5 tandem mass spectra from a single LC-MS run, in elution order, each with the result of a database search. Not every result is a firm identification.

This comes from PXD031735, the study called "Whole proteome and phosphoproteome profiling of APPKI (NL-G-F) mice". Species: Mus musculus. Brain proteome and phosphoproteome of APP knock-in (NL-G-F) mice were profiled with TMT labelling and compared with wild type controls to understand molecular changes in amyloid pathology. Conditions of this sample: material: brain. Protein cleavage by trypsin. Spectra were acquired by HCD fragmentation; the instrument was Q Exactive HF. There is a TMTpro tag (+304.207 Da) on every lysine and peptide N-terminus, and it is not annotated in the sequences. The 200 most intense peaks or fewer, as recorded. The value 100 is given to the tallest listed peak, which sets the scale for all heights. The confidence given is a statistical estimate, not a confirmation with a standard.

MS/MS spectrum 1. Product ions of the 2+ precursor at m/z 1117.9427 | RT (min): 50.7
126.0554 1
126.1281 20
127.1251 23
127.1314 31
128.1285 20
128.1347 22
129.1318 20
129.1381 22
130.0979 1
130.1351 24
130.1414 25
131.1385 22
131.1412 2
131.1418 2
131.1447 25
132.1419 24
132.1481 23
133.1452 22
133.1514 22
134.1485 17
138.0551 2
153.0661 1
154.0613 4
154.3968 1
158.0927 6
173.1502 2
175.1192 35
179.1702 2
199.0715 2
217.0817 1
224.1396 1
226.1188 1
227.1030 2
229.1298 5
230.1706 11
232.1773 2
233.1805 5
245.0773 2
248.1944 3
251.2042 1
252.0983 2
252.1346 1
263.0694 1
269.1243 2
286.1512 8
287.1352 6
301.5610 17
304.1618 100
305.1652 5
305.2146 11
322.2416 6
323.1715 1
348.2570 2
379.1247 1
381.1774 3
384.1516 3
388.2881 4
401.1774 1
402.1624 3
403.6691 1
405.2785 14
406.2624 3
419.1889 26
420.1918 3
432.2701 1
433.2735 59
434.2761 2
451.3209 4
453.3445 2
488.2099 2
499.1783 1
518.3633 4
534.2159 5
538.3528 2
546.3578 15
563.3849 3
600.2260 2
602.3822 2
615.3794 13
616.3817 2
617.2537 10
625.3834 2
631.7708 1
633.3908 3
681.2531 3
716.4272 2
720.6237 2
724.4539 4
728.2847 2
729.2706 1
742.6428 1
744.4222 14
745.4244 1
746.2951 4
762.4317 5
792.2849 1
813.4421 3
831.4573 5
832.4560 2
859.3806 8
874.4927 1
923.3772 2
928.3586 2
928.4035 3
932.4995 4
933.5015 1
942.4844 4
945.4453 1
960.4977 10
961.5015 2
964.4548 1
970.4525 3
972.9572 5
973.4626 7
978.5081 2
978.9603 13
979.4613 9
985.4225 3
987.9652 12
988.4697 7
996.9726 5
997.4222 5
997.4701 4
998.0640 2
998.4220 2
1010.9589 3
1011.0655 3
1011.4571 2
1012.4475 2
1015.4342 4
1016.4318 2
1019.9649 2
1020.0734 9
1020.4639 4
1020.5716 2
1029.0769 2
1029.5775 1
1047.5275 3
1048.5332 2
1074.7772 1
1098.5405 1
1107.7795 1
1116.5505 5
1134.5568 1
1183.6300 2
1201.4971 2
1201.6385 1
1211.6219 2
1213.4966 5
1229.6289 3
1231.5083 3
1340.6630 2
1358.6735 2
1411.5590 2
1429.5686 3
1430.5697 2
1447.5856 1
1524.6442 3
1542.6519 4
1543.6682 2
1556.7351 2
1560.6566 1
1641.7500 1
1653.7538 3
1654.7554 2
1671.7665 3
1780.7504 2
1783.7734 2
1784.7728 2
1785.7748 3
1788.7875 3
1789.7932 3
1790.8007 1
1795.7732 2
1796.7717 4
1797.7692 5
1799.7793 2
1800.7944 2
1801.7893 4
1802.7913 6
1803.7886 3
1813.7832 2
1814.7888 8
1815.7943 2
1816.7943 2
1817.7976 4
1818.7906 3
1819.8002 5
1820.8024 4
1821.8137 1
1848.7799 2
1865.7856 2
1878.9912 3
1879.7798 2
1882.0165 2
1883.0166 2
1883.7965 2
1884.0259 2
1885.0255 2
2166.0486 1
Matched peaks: 175.12 y1 +R, 304.16 y2 +E, 419.19 y3 +D, 534.22 y4 +D, 681.25 y5 +M(+15.99), 923.38 y7 +LE, 433.27 b1 +Q, 546.36 b2 +L, 633.39 b3 +S, 762.43 b4 +E, 978.51 b6 +SE, 158.09 y1-NH3, 286.15 y2-H2O, 287.14 y2-NH3, 401.18 y3-H2O, 402.16 y3-NH3, 617.25 y5-CH4SO, 746.30 y6-CH4SO, 792.28 y6-H2O, 859.38 y7-CH4SO, 615.38 b3-H2O, 744.42 b4-H2O, 831.46 b5-H2O, 960.50 b6-H2O, 1047.53 b7-H3PO4, 405.28 a1, 518.36 a2, 199.07 internal-SE-H2O, 217.08 internal-SE, 245.08 internal-DE, 263.07 internal-M(+15.99)D, 305.21 cleaved tag, 126.13 tag reporter, 127.13 tag reporter, 127.13 tag reporter, 128.13 tag reporter, 128.13 tag reporter, 129.13 tag reporter, 129.14 tag reporter, 130.14 tag reporter, 130.14 tag reporter, 131.14 tag reporter, 131.14 tag reporter, 131.14 tag reporter, 131.14 tag reporter, 132.14 tag reporter, 132.15 tag reporter, 133.15 tag reporter, 133.15 tag reporter, 134.15 tag reporter, 305.17 y2+i, 420.19 y3+i, 434.28 b1+i, 616.38 b3-H2O+i, 745.42 b4-H2O+i, 832.46 b5-H2O+i, 961.50 b6-H2O+i, 1048.53 b7-H3PO4+i
Best match: QLSESES(+79.97)S(+79.97)LEM(+15.99)DDER
Match confidence: likely
Other contenders: QLSES(+79.97)ESS(+79.97)LEM(+15.99)DDER, long shot
Source protein: Coiled-coil domain-containing protein 6 (Ccdc6, D3YZP9)
Location: 314-328
Precursor neutral mass: 2233.871 Da

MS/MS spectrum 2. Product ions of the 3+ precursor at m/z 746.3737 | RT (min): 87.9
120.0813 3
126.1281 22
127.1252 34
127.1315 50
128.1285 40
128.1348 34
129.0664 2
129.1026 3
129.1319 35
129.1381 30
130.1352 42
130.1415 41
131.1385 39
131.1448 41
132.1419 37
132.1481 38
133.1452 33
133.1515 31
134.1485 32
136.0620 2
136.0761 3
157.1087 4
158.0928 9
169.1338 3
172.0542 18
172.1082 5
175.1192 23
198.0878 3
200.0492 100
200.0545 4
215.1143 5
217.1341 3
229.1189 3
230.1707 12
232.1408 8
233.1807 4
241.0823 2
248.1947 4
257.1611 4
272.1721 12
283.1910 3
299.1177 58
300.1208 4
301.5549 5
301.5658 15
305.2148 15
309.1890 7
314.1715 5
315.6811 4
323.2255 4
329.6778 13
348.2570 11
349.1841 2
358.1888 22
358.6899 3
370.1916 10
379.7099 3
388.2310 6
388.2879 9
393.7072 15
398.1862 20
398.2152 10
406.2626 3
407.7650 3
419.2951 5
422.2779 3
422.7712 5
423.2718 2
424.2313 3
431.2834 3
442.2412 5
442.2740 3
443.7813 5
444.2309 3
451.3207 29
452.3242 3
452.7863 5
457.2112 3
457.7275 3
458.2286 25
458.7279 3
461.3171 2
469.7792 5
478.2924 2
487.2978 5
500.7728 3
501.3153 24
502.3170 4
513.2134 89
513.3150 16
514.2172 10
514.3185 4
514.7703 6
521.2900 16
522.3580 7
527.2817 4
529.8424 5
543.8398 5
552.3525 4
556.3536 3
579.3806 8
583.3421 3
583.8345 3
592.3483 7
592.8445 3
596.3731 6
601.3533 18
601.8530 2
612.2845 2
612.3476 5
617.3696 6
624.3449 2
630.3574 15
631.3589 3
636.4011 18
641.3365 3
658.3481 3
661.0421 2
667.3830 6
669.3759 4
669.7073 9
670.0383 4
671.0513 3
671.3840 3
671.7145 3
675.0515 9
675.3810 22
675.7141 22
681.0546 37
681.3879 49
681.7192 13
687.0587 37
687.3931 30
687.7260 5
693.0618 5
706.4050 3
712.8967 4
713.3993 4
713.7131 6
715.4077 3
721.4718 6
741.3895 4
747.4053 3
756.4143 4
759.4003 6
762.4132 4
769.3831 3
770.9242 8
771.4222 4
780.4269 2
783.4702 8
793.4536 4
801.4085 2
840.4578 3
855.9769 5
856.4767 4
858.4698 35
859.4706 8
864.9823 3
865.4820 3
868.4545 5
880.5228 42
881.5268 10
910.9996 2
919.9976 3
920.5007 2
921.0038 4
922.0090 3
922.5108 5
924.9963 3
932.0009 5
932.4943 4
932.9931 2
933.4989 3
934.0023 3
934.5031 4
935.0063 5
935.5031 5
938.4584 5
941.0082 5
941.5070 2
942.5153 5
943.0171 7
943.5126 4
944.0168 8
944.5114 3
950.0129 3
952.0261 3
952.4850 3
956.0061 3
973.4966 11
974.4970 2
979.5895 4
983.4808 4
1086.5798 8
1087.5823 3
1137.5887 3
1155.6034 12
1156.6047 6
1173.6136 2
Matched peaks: 175.12 y1 +R, 232.14 y2 +G, 388.23 y4 +GV, 501.32 y5 +L, 630.36 y6 +E, 315.68 y6^2, 759.40 y7 +E, 858.47 y8 +V, 973.50 y9 +D, 1086.58 y10 +I, 461.32 b1 +R, 157.11 y1-H2O, 158.09 y1-NH3, 215.11 y2-NH3, 612.35 y6-H2O, 741.39 y7-H2O, 840.46 y8-H2O, 1155.60 y11-H3PO4, 712.90 y13-H3PO4^2, 756.41 y14-H3PO4^2, 617.37 b3-H3PO4, 309.19 b3-H3PO4^2, 443.78 b5-H3PO4^2, 527.28 b6-H3PO4^2, 641.34 b8-H3PO4^2, 713.71 precursor-H3PO4^3, 305.21 cleaved tag, 126.13 tag reporter, 127.13 tag reporter, 127.13 tag reporter, 128.13 tag reporter, 128.13 tag reporter, 129.13 tag reporter, 129.14 tag reporter, 130.14 tag reporter, 130.14 tag reporter, 131.14 tag reporter, 131.14 tag reporter, 132.14 tag reporter, 132.15 tag reporter, 133.15 tag reporter, 133.15 tag reporter, 134.15 tag reporter, 502.32 y5+i, 631.36 y6+i, 713.40 y13-H3PO4^2+i, 859.47 y8+i, 974.50 y9+i, 1087.58 y10+i, 1156.60 y11-H3PO4+i
Best match: RS(+79.97)SIRS(+79.97)IDVEELGVGR
Match confidence: toss-up
Other contenders: RSS(+79.97)IRS(+79.97)IDVEELGVGR, toss-up
Source protein: Small G protein signaling modulator 2 (Sgsm2, Q80U12)
Location: 397-412
Precursor neutral mass: 2236.099 Da

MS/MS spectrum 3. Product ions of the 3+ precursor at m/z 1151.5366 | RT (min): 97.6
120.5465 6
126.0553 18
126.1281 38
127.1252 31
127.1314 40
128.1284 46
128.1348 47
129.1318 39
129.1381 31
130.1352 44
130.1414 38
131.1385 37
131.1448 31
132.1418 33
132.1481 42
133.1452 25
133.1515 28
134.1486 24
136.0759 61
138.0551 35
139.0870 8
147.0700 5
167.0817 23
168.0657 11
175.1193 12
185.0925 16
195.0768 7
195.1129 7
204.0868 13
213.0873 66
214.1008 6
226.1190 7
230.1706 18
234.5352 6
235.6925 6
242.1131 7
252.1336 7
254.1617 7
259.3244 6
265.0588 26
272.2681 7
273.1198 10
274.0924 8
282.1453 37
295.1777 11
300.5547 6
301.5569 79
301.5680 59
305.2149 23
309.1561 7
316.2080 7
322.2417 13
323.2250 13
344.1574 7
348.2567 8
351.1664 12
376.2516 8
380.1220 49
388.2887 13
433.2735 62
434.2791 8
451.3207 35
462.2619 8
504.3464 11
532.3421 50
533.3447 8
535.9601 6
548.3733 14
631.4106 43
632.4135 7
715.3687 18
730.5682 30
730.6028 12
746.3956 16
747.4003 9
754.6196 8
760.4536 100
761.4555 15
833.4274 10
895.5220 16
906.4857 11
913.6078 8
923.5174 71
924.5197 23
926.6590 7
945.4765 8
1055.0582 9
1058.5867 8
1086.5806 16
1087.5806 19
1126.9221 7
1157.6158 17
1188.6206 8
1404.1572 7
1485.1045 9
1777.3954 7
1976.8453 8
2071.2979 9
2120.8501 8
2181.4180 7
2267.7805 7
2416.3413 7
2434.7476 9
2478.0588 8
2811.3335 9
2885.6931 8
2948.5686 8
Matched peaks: 380.12 y3 +PS(+79.97)P, 433.27 b1 +Q, 532.34 b2 +V, 631.41 b3 +V, 760.45 b4 +E, 923.52 b5 +Y, 1086.58 b6 +Y, 1157.62 b7 +A, 185.09 y2-H3PO4, 265.06 y2-H2O, 282.15 y3-H3PO4, 906.49 b5-NH3, 1188.62 b20-NH3^2, 504.35 a2, 895.52 a5, 1058.59 a6, 226.12 internal-PGA, 242.11 internal-SPG, 273.12 internal-SQG, 344.16 internal-ASQG, 136.08 immonium Y, 305.21 cleaved tag, 126.13 tag reporter, 127.13 tag reporter, 127.13 tag reporter, 128.13 tag reporter, 128.13 tag reporter, 129.13 tag reporter, 129.14 tag reporter, 130.14 tag reporter, 130.14 tag reporter, 131.14 tag reporter, 131.14 tag reporter, 132.14 tag reporter, 132.15 tag reporter, 133.15 tag reporter, 133.15 tag reporter, 134.15 tag reporter, 434.28 b1+i, 533.34 b2+i, 632.41 b3+i, 761.46 b4+i, 924.52 b5+i, 1087.58 b6+i
Best match: QVVEYYASQGISPGAPRPSTPAM(+15.99)TPS(+79.97)PS(+79.97)P
Match confidence: long shot
Other contenders: QVVEYYASQGISPGAPRPSTPAM(+15.99)T(+79.97)PSPS(+79.97)P, long shot; QVVEYYASQGIS(+79.97)PGAPRPSTPAM(+15.99)TPSPS(+79.97)P, long shot; QVVEYYASQGISPGAPRPST(+79.97)PAM(+15.99)TPSPS(+79.97)P, long shot
Source protein: Copine-6 (Cpne6, Q9Z140)
Location: 529-557
Precursor neutral mass: 3451.588 Da

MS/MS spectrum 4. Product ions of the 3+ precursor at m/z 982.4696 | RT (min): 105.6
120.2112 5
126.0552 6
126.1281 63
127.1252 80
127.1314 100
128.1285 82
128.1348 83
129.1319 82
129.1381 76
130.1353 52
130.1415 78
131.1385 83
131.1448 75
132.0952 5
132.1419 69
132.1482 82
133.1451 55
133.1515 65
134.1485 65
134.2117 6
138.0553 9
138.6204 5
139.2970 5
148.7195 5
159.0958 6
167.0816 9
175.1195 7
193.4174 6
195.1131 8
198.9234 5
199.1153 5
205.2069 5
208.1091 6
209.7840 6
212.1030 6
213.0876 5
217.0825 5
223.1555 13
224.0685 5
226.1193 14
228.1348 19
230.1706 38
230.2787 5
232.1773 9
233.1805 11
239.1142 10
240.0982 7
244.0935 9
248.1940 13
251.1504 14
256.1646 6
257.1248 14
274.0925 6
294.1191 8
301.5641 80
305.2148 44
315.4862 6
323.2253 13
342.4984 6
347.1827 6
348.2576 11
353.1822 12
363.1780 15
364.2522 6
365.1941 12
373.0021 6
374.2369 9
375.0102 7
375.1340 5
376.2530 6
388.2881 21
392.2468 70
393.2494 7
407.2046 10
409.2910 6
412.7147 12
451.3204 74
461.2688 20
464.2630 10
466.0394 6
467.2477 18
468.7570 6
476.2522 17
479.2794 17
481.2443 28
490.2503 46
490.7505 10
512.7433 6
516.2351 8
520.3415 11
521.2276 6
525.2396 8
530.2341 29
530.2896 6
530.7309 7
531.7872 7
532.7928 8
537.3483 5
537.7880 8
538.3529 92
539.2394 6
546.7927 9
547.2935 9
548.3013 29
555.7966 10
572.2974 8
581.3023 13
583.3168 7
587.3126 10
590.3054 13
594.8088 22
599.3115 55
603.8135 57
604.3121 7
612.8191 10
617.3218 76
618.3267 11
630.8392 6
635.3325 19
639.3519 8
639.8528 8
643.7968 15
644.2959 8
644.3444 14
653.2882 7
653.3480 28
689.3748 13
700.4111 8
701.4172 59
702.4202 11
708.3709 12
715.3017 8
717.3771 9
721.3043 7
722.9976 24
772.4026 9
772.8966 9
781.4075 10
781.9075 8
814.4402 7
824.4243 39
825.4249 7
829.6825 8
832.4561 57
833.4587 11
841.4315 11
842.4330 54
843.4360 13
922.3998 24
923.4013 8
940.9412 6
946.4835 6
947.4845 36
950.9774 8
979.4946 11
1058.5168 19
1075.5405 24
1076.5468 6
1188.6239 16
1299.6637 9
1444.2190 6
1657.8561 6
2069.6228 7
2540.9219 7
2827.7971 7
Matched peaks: 451.32 y1 +K, 538.35 y2 +S, 701.42 y3 +Y, 832.46 y4 +M, 947.48 y5 +D, 1075.54 y6 +Q, 1188.62 y7 +L, 772.40 y10^2 +VQQ, 1657.86 y11 +N, 392.25 b1 +S, 479.28 b2 +S, 520.34 y2-H2O, 814.44 y4-H2O, 1058.52 y6-NH3, 1299.66 y8-NH3, 461.27 b2-H2O, 548.30 b3-H3PO4, 715.30 b4-H3PO4, 539.24 b7-H3PO4^2, 364.25 a1, 363.18 internal-PQH, 365.19 internal-HLN, 375.13 internal-QDM, 464.26 internal-HLNV, 590.31 internal-PQHLN, 689.37 internal-PQHLNV, 305.21 cleaved tag, 126.13 tag reporter, 127.13 tag reporter, 127.13 tag reporter, 128.13 tag reporter, 128.13 tag reporter, 129.13 tag reporter, 129.14 tag reporter, 130.14 tag reporter, 130.14 tag reporter, 131.14 tag reporter, 131.14 tag reporter, 132.14 tag reporter, 132.15 tag reporter, 133.15 tag reporter, 133.15 tag reporter, 134.15 tag reporter, 393.25 b1+i, 702.42 y3+i, 833.46 y4+i, 1076.55 y6+i
Best match: SSS(+79.97)S(+79.97)PQHLNVQQLQDMYSK
Match confidence: very likely
Modified residues: phosphorylation on S3 and phosphorylation on S4
Backbone bonds with an ion: 11 of 18
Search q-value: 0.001
Source protein: Potassium voltage-gated channel subfamily B member 1 (Kcnb1, Q03717)
Location: 517-535
Precursor neutral mass: 2944.387 Da
Order not fixed by the main ion series: S3-L8, V10-Q12

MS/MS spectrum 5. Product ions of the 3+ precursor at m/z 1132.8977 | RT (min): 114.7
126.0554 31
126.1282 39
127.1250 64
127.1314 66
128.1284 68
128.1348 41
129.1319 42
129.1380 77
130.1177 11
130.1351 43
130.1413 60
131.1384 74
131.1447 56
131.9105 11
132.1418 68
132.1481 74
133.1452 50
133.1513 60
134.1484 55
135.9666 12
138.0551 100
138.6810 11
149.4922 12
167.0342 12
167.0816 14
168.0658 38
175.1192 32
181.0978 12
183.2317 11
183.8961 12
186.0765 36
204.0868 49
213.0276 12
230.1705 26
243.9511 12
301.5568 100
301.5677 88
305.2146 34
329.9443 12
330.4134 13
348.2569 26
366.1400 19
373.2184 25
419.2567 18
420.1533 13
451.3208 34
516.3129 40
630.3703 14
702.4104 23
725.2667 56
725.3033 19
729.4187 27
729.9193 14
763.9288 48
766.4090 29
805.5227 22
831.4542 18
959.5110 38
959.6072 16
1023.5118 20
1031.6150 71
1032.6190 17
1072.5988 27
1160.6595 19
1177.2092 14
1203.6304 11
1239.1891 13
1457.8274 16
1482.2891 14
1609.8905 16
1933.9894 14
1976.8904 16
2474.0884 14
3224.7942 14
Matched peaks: 175.12 y1 +R, 373.22 y3 +PT, 805.52 y4 +K, 1031.62 y6 +PE, 516.31 y6^2, 1160.66 y7 +E, 630.37 y8^2 +V, 1457.83 y10 +PT, 729.42 y10^2, 419.26 b1 +N, 766.41 b4 +M(+15.99)TV, 1023.51 b6 +EQ, 763.93 y11-H3PO4^2, 702.41 b4-CH4SO, 831.45 b5-CH4SO, 959.51 b6-CH4SO, 1072.60 b7-CH4SO, 305.21 cleaved tag, 126.13 tag reporter, 127.13 tag reporter, 127.13 tag reporter, 128.13 tag reporter, 128.13 tag reporter, 129.13 tag reporter, 129.14 tag reporter, 130.14 tag reporter, 130.14 tag reporter, 131.14 tag reporter, 131.14 tag reporter, 132.14 tag reporter, 132.15 tag reporter, 133.15 tag reporter, 133.15 tag reporter, 134.15 tag reporter, 729.92 y10^2+i, 1032.62 y6+i
Best match: NM(+15.99)TVEQLLTGS(+79.97)PTS(+79.97)PTVEPEKPTR
Match confidence: toss-up
Other contenders: NM(+15.99)TVEQLLTGSPT(+79.97)S(+79.97)PTVEPEKPTR, long shot; NM(+15.99)TVEQLLT(+79.97)GSPTS(+79.97)PTVEPEKPTR, long shot
Source protein: (E3-independent) E2 ubiquitin-conjugating enzyme UBE2O (Ube2o, Q6ZPJ3)
Location: 823-846
Precursor neutral mass: 3395.671 Da